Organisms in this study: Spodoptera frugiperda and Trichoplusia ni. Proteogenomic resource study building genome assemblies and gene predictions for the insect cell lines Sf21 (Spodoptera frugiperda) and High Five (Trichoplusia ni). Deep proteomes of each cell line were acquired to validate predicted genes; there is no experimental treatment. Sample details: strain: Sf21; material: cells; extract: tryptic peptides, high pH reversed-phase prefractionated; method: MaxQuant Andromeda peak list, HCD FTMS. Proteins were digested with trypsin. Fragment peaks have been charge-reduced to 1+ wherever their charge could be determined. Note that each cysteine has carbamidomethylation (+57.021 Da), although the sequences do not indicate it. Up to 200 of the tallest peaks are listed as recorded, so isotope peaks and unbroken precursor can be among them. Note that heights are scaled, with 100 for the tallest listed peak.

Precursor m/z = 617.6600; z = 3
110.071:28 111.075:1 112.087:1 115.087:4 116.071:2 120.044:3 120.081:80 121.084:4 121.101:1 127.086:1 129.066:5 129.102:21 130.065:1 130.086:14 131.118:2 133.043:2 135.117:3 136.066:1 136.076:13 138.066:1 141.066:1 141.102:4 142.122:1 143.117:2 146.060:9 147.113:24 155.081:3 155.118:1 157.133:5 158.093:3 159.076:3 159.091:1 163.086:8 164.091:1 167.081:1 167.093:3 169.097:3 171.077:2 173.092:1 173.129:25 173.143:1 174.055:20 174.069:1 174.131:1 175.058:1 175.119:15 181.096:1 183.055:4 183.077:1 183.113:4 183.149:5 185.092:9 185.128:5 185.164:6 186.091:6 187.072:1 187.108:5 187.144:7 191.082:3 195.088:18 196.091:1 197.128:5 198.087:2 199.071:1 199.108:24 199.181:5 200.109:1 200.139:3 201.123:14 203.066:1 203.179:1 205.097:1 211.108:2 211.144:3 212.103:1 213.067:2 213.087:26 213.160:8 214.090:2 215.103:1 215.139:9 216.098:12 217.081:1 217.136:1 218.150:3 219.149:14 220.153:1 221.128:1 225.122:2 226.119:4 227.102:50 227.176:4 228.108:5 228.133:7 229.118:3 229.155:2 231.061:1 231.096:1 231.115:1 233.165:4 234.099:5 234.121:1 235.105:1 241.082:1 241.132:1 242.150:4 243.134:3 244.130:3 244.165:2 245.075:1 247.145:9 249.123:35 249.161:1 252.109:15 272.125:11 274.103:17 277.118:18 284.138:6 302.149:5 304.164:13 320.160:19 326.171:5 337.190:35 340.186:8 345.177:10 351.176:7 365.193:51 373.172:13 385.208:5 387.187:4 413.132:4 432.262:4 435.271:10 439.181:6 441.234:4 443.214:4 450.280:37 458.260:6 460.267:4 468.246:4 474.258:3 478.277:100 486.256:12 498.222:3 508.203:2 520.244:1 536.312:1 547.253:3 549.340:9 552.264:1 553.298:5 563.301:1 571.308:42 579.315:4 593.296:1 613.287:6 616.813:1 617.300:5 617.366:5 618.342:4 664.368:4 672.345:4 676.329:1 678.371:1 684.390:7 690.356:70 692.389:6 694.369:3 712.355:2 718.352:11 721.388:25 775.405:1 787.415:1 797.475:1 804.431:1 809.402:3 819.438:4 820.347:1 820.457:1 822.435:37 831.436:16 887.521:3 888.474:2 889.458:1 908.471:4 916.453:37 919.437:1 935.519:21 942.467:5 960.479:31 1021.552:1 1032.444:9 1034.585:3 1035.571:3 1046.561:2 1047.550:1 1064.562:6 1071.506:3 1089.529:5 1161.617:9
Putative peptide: HGGLLPDPEITGDVLW[+3.9949]K
Confidence in the match: 90%
Modifications: oxidation to kynurenine on W16 | Precursor error: +0.4 ppm | Intensity explained: 56% | Bonds covered: 13 of 16 | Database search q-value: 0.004
Assignments: immonium H 110.07, immonium H iso1 111.08, y1-H2O 129.10, y1-NH3 130.09, int. TG-H2O 141.07, y1 147.11, int. TG 159.08, immonium W 159.09, a2 167.09, y2 2+ 169.10, int. LP-CO 183.15, int. PD-CO 185.09, int. VL-CO 185.16, int. DV-CO 187.11, int. IT-CO 187.14, b2 195.09, b2 iso1 196.09, int. IT-H2O 197.13, int. PE-CO 199.11, int. LL-CO 199.18, int. PE-CO iso1 200.11, int. LP 211.14, int. PD 213.09, int. VL 213.16, int. PD iso1 214.09, int. DV 215.10, int. IT 215.14, int. EI-H2O 225.12, int. PE 227.10, int. LL 227.18, int. PE iso1 228.11, int. GGL 228.13, b3-H2O 234.10, b3-H2O iso1 235.11, int. EI 243.13, b3 252.11, int. GDV 272.13, int. TGD 274.10, int. LW[+3.9949] 304.16, y2-NH3 320.16, int. LPD 326.17, y2 337.19, int. PEI 340.19, b4 365.19, int. TGDV 373.17, b8-H2O 2+ 385.21, int. ITGD 387.19, y3-H2O 432.26, int. PDPE 439.18, int. PEIT 441.23, a5 450.28, b5-H2O 460.27, b5 478.28, y4 549.34, int. PDPEI 552.26, int. PEITGD 613.29, y5 664.37, b7-H2O 672.35, b7 690.36, y6 721.39, b8 787.42, y7-H2O 804.43, y7 822.44, b9 916.45, y8 935.52, y9-H2O 1046.56, y9 1064.56, y10 1161.62